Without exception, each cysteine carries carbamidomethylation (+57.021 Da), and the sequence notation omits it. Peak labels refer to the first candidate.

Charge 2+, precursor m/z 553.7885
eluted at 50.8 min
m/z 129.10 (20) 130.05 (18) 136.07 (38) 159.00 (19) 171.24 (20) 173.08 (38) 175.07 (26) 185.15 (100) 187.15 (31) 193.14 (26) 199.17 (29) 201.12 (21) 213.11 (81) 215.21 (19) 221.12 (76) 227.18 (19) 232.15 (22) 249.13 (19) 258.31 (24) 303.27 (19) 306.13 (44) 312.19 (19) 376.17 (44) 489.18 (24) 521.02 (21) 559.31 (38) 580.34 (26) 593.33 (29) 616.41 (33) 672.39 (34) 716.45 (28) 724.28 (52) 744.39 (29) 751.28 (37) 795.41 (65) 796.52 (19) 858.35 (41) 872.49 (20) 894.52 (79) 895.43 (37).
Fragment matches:
  175.07 y1+
  185.15 a2+
  213.11 b2+
  306.13 y2+
  312.19 b3+
  593.33 y5+
  724.28 y6+
  795.41 y7+
  796.52 y7+ isotope
  894.52 y8+
  895.43 y8+ isotope
Call: VLVAMTADMR (0.99)
Elemental formula: C46H83N13O14S2
Calculated monoisotopic mass: 1105.5624 Da
Matched intensity: 40%
Bond coverage: 6 of 9
Neutral mass: 1105.562 Da
Residues whose order the peaks leave open: V1-L2, T6-D8

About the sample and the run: Sample species: Mycolicibacterium smegmatis. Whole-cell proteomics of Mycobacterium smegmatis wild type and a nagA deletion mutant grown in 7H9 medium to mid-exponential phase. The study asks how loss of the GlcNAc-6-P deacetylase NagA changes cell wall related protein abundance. Sample conditions: material: whole cells; medium: Middlebrook 7H9; time: mid-exponential phase (OD600 0.8); genotype: wild type. Digestion was done with trypsin. The spectra were recorded on Orbitrap Fusion. Fragment tolerance: 0.5 m/z.